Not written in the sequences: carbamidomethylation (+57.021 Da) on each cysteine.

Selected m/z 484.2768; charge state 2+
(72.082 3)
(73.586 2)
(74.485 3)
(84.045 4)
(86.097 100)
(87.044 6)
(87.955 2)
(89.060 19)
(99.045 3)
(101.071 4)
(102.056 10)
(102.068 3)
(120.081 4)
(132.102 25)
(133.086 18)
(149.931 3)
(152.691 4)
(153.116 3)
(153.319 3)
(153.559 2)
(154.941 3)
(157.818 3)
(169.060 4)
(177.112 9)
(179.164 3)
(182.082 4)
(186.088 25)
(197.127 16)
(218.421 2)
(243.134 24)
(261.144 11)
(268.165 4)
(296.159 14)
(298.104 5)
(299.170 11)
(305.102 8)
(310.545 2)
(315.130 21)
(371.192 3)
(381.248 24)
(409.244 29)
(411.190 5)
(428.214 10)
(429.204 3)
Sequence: [Gln->pyro-Glu]-QLALLGQEL
Posterior probability: 0.95
Formula: C44H74N10O14; Calculated monoisotopic mass: 966.5386 Da; Intensity explained: 73%; Bonds covered: 4 of 8; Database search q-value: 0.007; Protein: Protein sly1 homolog (PSYICH_LOCUS4762, A0A9P0CQA4); Protein positions: 620-628
Annotated peaks:
m/z 84.045: a1
m/z 86.097: imm. L/I
m/z 101.071: imm. Q
m/z 102.056: imm. E
m/z 132.102: y1
m/z 186.088: internal-GQ
m/z 197.127: a2
m/z 243.134: y2-H2O
m/z 261.144: y2
m/z 268.165: a3
m/z 296.159: b3
m/z 299.170: internal-LGQ
m/z 315.130: internal-GQE
m/z 371.192: y3-H2O
m/z 381.248: a4
m/z 409.244: b4
m/z 428.214: y4-H2O
m/z 429.204: y4-NH3

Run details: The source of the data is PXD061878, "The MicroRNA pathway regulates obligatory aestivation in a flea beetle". The sample is from Psylliodes chrysocephalus. Sample details: material: whole body, adult females (pool of 4). The protease used was trypsin. Instrument and fragmentation method: Q Exactive, HCD.